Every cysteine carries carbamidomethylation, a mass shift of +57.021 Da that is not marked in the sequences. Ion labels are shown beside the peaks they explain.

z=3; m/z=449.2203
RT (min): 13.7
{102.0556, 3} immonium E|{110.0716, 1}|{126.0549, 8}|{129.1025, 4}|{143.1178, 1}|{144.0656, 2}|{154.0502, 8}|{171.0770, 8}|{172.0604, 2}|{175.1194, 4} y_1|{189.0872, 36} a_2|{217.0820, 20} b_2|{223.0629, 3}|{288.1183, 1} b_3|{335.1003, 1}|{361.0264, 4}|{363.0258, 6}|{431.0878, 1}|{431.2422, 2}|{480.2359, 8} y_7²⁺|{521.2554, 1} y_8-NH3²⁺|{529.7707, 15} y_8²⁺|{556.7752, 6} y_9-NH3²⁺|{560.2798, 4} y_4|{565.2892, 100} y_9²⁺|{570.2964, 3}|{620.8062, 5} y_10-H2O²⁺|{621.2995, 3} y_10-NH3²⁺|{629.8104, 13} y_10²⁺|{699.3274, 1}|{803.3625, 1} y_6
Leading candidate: SEAVRQDEQQR, firm
PTMs: none
Theoretical neutral mass: 1344.6382 Da
Error: +0.6 ppm
Intensity explained: 80%
Backbone bonds with an ion: 7 of 10
From protein: Ribosome-binding protein 1 (RRBP1, Q9P2E9)
Position in protein: 842-852
Organism: Homo sapiens

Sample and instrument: The sample is from Homo sapiens. Conditions of this sample: strain: HUVEC; material: endothelial cell lysate immunoprecipitate; treatment: untreated; time: 0 min; method: nanoLC-MS/MS Q Exactive, label-free DDA. The proteins had been digested by trypsin. The method of fragmentation was HCD.